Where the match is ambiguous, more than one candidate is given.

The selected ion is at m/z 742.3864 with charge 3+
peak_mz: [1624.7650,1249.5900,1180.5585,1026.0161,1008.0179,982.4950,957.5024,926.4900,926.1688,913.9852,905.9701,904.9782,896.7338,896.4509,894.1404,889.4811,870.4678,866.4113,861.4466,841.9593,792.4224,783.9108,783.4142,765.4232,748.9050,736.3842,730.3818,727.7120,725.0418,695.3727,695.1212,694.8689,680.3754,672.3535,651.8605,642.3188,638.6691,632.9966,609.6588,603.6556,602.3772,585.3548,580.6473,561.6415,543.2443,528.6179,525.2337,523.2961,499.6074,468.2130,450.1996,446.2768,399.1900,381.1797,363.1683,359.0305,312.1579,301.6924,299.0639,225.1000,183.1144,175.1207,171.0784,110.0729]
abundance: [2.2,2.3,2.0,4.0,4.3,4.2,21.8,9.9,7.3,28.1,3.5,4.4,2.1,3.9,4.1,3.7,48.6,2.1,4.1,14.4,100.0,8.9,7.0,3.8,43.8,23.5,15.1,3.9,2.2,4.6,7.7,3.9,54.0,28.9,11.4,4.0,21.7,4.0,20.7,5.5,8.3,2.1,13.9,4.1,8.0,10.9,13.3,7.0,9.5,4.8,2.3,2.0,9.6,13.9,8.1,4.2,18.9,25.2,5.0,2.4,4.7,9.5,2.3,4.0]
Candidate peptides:
1. [Gln->pyro-Glu]-QVTSSGVSHGGTVSLQDAVTRR (0.99)
Modifications: cyclisation to pyroglutamate on the N-terminus; Chemical formula: C91H153N31O34; Calculated mass: 2224.1196 Da; Explained intensity: 76%; Bonds covered: 12 of 21; Organism: Homo sapiens; Neutral mass: 2224.137 Da; Order not fixed by the main ion series: Q1-V2, G11-V13, S14-D17, A18-R21
Identified fragments:
imm. H: 110.07
y_1+: 175.12
a_2+: 183.11
int(SH): 225.10
y_5++: 301.69
b_3+: 312.16
b_4-H2O+: 381.18
b_4+: 399.19
b_5-H2O+: 468.21
y_9++: 523.30
b_6-H2O+: 525.23
b_6+: 543.24
y_5-NH3+: 585.35
y_5+: 602.38
y_19+++: 638.67
b_7+: 642.32
y_12++: 651.86
y_20+++: 672.35
y_13++: 680.38
prec-H2O+++: 736.38
y_14++: 748.91
y_15-H2O++: 783.41
y_15-NH3++: 783.91
y_15++: 792.42
y_16++: 841.96
b_9+: 866.41
y_17++: 870.47
y_18-H2O++: 904.98
y_18++: 913.99
y_19++: 957.50
y_20++: 1008.02
b_21++: 1026.02
b_13+: 1180.56
b_14-H2O+: 1249.59

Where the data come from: Species: Homo sapiens. Digestion was done with trypsin. The method of fragmentation was HCD.